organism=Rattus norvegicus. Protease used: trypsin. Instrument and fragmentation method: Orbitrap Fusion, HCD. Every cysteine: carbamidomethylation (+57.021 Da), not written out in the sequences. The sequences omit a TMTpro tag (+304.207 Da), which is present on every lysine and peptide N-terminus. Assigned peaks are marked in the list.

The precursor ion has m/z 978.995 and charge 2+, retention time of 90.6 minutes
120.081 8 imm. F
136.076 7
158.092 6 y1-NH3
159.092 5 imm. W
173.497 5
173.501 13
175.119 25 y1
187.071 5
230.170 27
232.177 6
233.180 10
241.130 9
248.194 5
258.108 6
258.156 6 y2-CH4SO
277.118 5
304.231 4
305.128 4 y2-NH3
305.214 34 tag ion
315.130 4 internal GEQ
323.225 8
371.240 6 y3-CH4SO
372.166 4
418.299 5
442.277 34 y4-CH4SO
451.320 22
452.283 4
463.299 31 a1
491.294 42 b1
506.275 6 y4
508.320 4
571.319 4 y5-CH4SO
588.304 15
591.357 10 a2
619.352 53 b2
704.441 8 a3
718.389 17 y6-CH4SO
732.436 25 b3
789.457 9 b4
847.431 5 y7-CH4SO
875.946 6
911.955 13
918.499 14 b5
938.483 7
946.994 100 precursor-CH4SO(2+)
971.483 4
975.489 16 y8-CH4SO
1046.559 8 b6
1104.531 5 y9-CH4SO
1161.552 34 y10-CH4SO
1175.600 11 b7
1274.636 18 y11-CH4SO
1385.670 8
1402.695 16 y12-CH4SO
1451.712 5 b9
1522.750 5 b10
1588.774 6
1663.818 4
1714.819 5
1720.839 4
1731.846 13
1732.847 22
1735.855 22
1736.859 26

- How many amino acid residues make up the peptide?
  Residues: 13.

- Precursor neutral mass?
  Neutral mass: 1955.975 Da; formula: (m/z − 1.00728) × 2.

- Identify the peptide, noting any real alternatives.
  WQIGEQEFEALM[+15.9949]R [0.99]

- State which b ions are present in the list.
  b1, b2, b3, b4, b5, b6, b7, b9 and b10.

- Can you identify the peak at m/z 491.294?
  What appears at m/z 491.294 is b1, namely the first residue (W), charge 1+.

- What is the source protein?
  Alpha-adducin (Add1, Q63028), residues 370 to 382.